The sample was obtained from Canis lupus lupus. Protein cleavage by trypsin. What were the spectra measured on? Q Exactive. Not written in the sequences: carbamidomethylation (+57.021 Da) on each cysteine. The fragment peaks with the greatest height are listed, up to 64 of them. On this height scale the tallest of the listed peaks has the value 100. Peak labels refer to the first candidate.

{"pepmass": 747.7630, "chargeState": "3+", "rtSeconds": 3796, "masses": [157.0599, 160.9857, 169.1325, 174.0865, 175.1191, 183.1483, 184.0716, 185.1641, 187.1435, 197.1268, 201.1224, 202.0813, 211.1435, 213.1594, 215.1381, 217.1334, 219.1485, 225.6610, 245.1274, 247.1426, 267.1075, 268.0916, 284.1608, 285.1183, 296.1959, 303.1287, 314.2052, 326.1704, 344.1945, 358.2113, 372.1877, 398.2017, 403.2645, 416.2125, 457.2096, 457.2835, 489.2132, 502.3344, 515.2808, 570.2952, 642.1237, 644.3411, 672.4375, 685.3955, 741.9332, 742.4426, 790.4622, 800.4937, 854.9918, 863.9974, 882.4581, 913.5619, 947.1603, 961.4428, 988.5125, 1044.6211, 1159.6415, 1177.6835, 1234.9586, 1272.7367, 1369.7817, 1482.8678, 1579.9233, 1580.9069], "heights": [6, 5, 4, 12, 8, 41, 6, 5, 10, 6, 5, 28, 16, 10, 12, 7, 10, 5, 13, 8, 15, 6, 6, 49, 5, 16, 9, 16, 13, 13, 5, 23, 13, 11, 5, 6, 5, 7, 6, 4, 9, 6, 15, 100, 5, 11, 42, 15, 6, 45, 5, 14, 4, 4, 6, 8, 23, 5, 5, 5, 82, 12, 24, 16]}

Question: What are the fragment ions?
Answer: y4 403.2645 | y5 502.3344 | y7 672.4375 | y8 800.4937 | y10 1044.6211 | y11 1159.6415 | y12 1272.7367 | y13 1369.7817 | y13^2+ 685.3955 | y14 1482.8678 | y14^2+ 741.9332 | y15 1579.9233 | y15^2+ 790.4622 | y16^2+ 863.9974 | b2 202.0813 | b3 303.1287 | b4 416.2125 | b5 515.2808 | y16-H2O^2+ 854.9918 | b2-H2O 184.0716 | b3-H2O 285.1183 | b4-H2O 398.2017 | b6-H2O 644.3411 | a2 174.0865 | int PL-CO 183.1483 | int IV-CO 185.1641 | int TI-CO 187.1435 | int TI-H2O 197.1268 | int PL 211.1435 | int IV 213.1594 | int TI 215.1381 | int FP-CO 217.1334 | int VF-CO 219.1485 | int FP 245.1274 | int VF 247.1426 | int TIV-H2O 296.1959 | int TIV 314.2052 | int PID 326.1704 | int VFP 344.1945 | int FPL 358.2113 | int PIDM 457.2096 | int PIDML 570.2952

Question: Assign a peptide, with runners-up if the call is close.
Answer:
* NSTIVFPLPIDMLQGIVGAKK (confidence 99%)

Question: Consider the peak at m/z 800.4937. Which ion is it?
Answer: The peak at m/z 800.4937 is y8: the last 8 residues (QGIVGAKK), charge 1+.

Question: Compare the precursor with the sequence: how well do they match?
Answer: The mass error is +3.1 ppm, as the calculated m/z is 747.7607.

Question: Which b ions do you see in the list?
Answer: b2, b3, b4 and b5.

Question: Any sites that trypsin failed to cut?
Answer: n = 1; after K20.